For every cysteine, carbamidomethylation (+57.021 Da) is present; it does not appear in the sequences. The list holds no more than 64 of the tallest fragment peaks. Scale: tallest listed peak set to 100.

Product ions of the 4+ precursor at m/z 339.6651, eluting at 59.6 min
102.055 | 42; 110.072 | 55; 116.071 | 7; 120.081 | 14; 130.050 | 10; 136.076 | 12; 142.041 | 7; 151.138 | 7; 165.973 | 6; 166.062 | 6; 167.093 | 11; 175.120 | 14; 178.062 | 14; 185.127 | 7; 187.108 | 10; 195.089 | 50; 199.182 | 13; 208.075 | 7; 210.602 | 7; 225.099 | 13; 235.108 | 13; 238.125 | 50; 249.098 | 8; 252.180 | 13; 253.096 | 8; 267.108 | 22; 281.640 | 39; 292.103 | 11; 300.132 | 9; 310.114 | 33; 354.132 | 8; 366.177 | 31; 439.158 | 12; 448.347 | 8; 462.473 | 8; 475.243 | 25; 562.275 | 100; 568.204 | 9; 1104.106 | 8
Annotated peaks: immonium E (102.055); immonium H (110.072); immonium Y (136.076); a2 (167.093); y1 (175.120); b2 (195.089); internal SH (225.099); y3 2+ (238.125); internal HD (253.096); y4 2+ (281.640); b3-H2O (292.103); b3 (310.114); b4 (439.158); y3 (475.243); y4 (562.275); b5 (568.204)
Peptide candidates:
  GHDEELISHYR (confidence 99%)
Elemental formula: C58H86N18O20 | Calculated mass: 1354.6266 Da | Explained intensity: 67% | Cleavages seen: 7 of 10 | From protein: Ubiquitin carboxyl-terminal hydrolase 25 (USP25, Q9UHP3) | Position in protein: 918-928 | Species: Homo sapiens | Measured neutral mass: 1354.631 Da

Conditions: The sample derives from Homo sapiens. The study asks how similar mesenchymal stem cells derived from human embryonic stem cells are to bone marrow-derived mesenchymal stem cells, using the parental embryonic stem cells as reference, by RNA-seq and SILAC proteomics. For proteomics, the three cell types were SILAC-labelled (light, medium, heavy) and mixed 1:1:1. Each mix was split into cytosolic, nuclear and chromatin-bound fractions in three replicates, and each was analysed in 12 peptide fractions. Subcellular fractionation (cytosol, nucleus, chromatin); SILAC light/medium/heavy mixed 1:1:1; methanol/chloroform precipitation; Lys-C/trypsin digestion; peptide fractionation into 12 fractions; EASY nLC-II C18 100 min gradient; Q Exactive top-10 HCD DDA. Sample details: material: cultured cells; method: SILAC triplex (light, medium, heavy), Q Exactive HCD DDA; mixed cell types: embryonic stem cells, embryonic stem cell-derived MSC, bone marrow-derived MSC; extract: cytosolic protein fraction; fraction: 4. The digestion used trypsin. These are HCD spectra.